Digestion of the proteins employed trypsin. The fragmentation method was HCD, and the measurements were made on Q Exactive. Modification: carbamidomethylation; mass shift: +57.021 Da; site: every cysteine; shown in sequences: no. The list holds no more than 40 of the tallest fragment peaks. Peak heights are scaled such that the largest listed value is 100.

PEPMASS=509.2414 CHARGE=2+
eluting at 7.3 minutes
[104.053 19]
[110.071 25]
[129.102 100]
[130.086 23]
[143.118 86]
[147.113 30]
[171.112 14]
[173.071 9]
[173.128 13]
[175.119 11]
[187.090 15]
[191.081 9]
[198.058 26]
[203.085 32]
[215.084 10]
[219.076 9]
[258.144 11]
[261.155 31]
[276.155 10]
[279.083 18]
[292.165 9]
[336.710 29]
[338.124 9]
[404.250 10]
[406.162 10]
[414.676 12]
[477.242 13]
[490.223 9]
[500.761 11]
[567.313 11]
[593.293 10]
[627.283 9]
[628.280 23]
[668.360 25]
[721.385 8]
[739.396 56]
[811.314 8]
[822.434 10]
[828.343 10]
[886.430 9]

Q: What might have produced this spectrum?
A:
- MM[Oxidation]ATYKEK (prob. 0.95)
- M[Oxidation]MATYKEK (prob. 0.05)
Same sequence; the site is what is uncertain.

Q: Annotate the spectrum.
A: 147.113 -> y1; 276.155 -> y2; 404.250 -> y3; 567.313 -> y4; 668.360 -> y5; 739.396 -> y6; 886.430 -> y7; 279.083 -> b2; 129.102 -> y1-H2O; 130.086 -> y1-NH3; 258.144 -> y2-H2O; 721.385 -> y6-H2O; 822.434 -> y7-CH4SO; 215.084 -> b2-CH4SO; 477.242 -> p-CH4SO^2+; 104.053 -> imm. M

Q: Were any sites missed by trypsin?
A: Missed after K6; count 1.

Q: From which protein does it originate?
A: Succinate dehydrogenase [ubiquinone] iron-sulfur subunit, mitochondrial (SDHB, P21912), residues 269 to 276.